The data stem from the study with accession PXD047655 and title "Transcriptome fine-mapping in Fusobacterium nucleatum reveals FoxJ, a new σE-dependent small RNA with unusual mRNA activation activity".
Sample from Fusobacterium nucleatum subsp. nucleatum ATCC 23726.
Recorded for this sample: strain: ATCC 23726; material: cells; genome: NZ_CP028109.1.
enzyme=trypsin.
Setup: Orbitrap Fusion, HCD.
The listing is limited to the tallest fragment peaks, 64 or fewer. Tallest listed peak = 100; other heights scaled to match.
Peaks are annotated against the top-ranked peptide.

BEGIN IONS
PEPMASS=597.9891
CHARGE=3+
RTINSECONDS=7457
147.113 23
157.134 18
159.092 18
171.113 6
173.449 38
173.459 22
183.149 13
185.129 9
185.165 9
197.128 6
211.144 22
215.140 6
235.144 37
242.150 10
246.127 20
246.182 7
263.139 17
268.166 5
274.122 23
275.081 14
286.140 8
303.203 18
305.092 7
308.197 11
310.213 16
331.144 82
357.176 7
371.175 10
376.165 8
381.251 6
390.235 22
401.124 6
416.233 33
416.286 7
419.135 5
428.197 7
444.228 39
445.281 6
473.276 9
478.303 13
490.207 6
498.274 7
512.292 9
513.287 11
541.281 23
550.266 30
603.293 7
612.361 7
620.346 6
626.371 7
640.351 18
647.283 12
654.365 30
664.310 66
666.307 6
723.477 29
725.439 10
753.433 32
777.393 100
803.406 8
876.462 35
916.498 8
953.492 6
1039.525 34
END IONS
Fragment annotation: y1 (147.113), int. LG (171.113), int. IP-CO (183.149), int. IP (211.144), int. VY-CO (235.144), a2 (246.127), y2 (246.182), int. VY (263.139), int. GIP (268.166), b2 (274.122), int. NC[Carbamidomethyl] (275.081), y3 (303.203), int. C[Carbamidomethyl]SG (305.092), int. PLV (310.213), b3 (331.144), int. LGIP (381.251), y4 (390.235), a4 (416.233), int. NC[Carbamidomethyl]SG (419.135), b4 (444.228), int. PLVY (473.276), a5 (513.287), b5 (541.281), y5 (550.266), a6 (626.371), y6-NH3 (647.283), b6 (654.365), y6 (664.310), a7 (725.439), b7 (753.433), y7 (777.393), y8 (876.462), b8 (916.498), y9 (1039.525)
Leading candidate: C[Carbamidomethyl]LGIPLVYVLNC[Carbamidomethyl]SGVK - confident, 99%
PTMs: carbamidomethylation on C1 and carbamidomethylation on C12
Calculated monoisotopic mass: 1790.9423 Da
Precursor error: +1.8 ppm
Explained intensity: 72%
Protein: Glutaconyl-CoA decarboxylase subunit alpha (gcdA, D5RC23)
Location: 136-151
Taxon: Fusobacterium nucleatum
Observed mass: 1790.945 Da
Order not shown by the fragments: C1-L2